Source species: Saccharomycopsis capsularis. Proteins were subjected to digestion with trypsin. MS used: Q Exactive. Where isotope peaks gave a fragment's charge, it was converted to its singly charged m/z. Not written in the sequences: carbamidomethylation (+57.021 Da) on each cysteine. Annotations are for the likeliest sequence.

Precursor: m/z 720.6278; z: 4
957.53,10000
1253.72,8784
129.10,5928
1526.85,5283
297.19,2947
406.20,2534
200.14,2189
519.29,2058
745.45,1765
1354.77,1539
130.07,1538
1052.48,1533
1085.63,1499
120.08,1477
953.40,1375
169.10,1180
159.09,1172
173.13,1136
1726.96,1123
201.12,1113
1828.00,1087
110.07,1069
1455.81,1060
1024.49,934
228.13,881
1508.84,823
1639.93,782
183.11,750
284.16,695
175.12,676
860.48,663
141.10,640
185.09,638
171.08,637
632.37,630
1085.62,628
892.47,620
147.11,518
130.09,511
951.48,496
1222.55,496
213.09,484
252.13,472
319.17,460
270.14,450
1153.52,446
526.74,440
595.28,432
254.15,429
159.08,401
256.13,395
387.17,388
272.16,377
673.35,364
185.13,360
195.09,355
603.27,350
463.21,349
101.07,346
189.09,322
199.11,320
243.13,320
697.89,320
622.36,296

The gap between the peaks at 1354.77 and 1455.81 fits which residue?
Observed 101.04, residue mass 101.05, matched to threonine (T).

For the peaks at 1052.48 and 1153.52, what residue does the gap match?
The step is 101.04; threonine (T) has residue mass 101.05 and matches it.

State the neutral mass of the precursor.
Mass (neutral) 2878.482 Da, computed as (m/z − 1.00728) × 4.

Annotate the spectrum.
- 175.12: y1 +R
- 319.17: y3 +GS
- 406.20: y4 +S
- 519.29: y5 +L
- 632.37: y6 +L
- 745.45: y7 +L
- 860.48: y8 +D
- 957.53: y9 +P
- 1085.63: y10 +K
- 1253.72: y12 +PA
- 1354.77: y13 +T
- 1455.81: y14 +T
- 1526.85: y15 +A
- 1639.93: y16 +L
- 1726.96: y17 +S
- 1828.00: y18 +T
- 159.08: b2 +GT
- 272.16: b3 +L
- 595.28: b6 +EGH
- 953.40: b9 +N(deam)GW
- 1052.48: b10 +V
- 526.74: b10^2
- 1153.52: b11 +T
- 1508.84: y15-H2O
- 254.15: b3-H2O
- 1222.55: b12-H2O
- 1024.49: a10
- 141.10: internal PA-CO
- 169.10: internal PA
- 171.08: internal TS-H2O
- 173.13: internal VT-CO
- 183.11: internal VT-H2O
- 185.09: internal PD-CO
- 185.13: internal LA
- 189.09: internal TS
- 195.09: internal GH
- 199.11: internal TP
- 200.14: internal AK
- 201.12: internal VT
- 213.09: internal PD
- 243.13: internal LE
- 252.13: internal TPA-H2O
- 270.14: internal TPA
- 297.19: internal PAK
- 622.36: internal PAKPDL
- 110.07: imm. H
- 159.09: imm. W

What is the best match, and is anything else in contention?
1. GTLEGHN(deam)GWVTSLATTPAKPDLLLSGSR (95%)

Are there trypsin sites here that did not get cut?
No.

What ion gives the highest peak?
Peak at m/z 957.53, assigned y9: the last 9 residues (PDLLLSGSR), charge 1+.

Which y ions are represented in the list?
y1, y3, y4, y5, y6, y7, y8, y9, y10, y12, y13, y14, y15, y16, y17 and y18.

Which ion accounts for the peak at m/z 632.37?
m/z: 632.37 | Ion: y6 | Description: the last 6 residues (LLSGSR), charge 1+